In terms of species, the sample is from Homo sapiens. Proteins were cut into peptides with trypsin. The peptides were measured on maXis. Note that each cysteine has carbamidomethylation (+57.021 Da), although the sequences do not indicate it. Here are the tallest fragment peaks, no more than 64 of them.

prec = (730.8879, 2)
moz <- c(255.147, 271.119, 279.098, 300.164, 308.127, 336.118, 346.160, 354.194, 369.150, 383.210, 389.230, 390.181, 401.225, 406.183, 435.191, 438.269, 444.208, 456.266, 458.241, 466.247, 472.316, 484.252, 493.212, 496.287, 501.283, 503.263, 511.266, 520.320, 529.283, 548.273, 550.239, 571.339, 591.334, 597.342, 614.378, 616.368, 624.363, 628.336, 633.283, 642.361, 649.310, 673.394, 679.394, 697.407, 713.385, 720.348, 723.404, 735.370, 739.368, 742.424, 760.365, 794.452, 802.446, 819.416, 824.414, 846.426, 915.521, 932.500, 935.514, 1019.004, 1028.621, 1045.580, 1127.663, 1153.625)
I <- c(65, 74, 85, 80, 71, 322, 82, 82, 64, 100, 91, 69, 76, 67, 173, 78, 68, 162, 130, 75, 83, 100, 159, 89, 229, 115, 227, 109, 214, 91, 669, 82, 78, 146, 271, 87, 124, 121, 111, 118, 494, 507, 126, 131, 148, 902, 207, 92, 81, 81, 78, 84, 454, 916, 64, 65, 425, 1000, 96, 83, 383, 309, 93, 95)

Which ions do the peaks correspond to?
406.183 y(3); 458.241 y(9)-NH3²⁺; 493.212 y(4); 501.283 a(5); 511.266 b(5)-H2O; 529.283 b(5); 550.239 y(5); 642.361 b(6); 649.310 y(6); 720.348 y(7); 794.452 b(8)-H2O; 819.416 y(8); 932.500 y(9); 1045.580 y(10)

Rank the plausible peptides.
AGTWLLVAVGSACR - confident, 99%

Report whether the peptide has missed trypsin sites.
Zero.

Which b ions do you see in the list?
b5 and b6.